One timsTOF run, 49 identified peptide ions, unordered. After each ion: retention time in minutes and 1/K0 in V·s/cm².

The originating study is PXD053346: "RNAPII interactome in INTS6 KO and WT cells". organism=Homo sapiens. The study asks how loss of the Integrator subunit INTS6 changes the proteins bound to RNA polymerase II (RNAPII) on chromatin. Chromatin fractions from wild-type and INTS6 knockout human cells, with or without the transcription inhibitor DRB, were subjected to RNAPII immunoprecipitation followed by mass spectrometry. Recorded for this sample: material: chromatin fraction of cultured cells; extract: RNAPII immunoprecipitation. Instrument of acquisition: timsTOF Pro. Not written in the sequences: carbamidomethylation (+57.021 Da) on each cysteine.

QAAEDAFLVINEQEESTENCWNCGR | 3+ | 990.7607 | 34.0 min | 0.968
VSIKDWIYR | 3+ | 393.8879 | 27.6 min | 0.724
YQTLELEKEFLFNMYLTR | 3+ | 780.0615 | 42.4 min | 0.929
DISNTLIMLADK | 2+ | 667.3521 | 38.5 min | 0.932
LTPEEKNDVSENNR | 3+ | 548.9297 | 7.9 min | 0.768
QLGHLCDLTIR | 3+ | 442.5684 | 22.6 min | 0.783
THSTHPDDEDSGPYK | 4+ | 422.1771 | 6.0 min | 0.736
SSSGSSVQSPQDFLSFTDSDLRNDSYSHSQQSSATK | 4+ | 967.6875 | 28.9 min | 1.034
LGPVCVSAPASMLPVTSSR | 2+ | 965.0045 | 32.7 min | 1.071
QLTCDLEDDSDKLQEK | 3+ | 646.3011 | 18.7 min | 0.880
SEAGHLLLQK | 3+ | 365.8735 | 14.8 min | 0.739
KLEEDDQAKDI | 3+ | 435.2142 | 11.0 min | 0.692
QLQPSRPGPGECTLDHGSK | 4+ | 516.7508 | 11.0 min | 0.832
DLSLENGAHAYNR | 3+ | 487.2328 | 16.5 min | 0.815
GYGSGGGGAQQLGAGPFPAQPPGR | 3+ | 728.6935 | 24.0 min | 0.882
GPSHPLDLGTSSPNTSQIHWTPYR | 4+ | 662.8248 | 25.3 min | 0.921
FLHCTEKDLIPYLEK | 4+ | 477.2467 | 27.0 min | 0.807
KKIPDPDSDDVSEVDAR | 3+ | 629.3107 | 12.9 min | 0.833
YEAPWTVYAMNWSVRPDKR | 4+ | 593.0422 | 34.0 min | 0.861
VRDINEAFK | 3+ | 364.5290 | 13.5 min | 0.709
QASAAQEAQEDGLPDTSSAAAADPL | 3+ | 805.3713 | 28.7 min | 0.928
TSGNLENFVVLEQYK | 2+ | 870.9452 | 32.8 min | 1.055
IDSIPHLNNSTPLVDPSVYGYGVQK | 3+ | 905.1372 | 31.9 min | 0.989
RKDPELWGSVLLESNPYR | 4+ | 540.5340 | 31.3 min | 0.862
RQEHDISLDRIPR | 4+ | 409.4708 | 15.0 min | 0.755
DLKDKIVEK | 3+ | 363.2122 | 11.3 min | 0.679
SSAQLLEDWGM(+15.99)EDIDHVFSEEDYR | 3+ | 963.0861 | 40.3 min | 1.003
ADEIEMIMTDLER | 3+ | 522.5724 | 42.4 min | 0.803
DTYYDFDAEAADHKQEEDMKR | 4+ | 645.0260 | 17.4 min | 0.868
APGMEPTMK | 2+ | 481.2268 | 12.7 min | 0.791
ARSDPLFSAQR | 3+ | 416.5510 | 14.9 min | 0.749
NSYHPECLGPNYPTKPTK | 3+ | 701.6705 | 14.2 min | 0.909
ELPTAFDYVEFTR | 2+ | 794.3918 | 37.0 min | 1.000
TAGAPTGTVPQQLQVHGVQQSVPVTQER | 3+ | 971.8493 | 23.0 min | 1.002
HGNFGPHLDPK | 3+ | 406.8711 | 11.0 min | 0.775
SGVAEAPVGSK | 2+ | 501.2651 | 9.6 min | 0.782
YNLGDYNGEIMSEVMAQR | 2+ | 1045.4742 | 35.3 min | 1.142
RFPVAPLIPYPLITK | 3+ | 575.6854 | 38.9 min | 0.926
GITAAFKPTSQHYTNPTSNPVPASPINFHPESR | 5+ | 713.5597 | 25.3 min | 0.996
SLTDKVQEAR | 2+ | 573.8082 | 10.8 min | 0.884
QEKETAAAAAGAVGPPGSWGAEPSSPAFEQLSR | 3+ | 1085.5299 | 29.2 min | 1.052
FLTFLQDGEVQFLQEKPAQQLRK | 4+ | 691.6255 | 34.9 min | 0.890
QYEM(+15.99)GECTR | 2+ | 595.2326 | 6.4 min | 0.846
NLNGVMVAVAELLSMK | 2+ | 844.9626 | 43.0 min | 1.149
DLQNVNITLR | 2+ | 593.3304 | 25.6 min | 0.875
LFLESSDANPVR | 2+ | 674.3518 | 24.4 min | 0.942
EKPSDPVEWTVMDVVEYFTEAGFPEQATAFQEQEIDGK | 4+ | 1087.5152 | 43.0 min | 1.119
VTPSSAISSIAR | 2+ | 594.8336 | 22.2 min | 0.876
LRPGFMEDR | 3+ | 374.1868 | 15.5 min | 0.710